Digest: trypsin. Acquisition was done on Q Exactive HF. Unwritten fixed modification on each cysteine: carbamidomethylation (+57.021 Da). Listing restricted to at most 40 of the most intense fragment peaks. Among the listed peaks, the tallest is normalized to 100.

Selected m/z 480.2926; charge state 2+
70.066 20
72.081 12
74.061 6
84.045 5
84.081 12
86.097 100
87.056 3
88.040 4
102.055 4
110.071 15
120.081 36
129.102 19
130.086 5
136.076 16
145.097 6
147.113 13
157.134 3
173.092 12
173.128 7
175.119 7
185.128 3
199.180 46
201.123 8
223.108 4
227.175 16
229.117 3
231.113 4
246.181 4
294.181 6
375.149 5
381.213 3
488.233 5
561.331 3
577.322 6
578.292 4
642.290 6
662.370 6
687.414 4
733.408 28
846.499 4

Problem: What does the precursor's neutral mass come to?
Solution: 958.571 Da, the result of (m/z minus 1.00728) times 2.

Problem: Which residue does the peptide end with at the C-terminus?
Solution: The residue is lysine (K).

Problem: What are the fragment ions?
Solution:
- 72.08: V immonium
- 74.06: T immonium
- 84.08: K-NH3 immonium
- 86.10: L/I immonium
- 88.04: D immonium
- 129.10: y1-H2O
- 130.09: y1-NH3
- 145.10: int. AT-CO
- 147.11: y1
- 157.13: int. LA-CO
- 173.09: int. AT
- 185.13: int. LA
- 199.18: a2
- 201.12: int. DI-CO
- 227.18: b2
- 229.12: int. DI
- 246.18: y2
- 375.15: int. ATSD
- 662.37: y6
- 733.41: y7
- 846.50: y8

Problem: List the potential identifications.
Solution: LLATSDIVK 0.99

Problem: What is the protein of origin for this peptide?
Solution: 26S proteasome non-ATPase regulatory subunit 5 (100121384, A0A7M7G656), residues 177 to 185.

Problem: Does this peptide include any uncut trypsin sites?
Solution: None were missed.

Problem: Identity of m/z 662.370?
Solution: m/z 662.370 is identified as y6, representing the last 6 residues (TSDIVK), charge 1+.

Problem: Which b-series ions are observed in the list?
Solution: b2.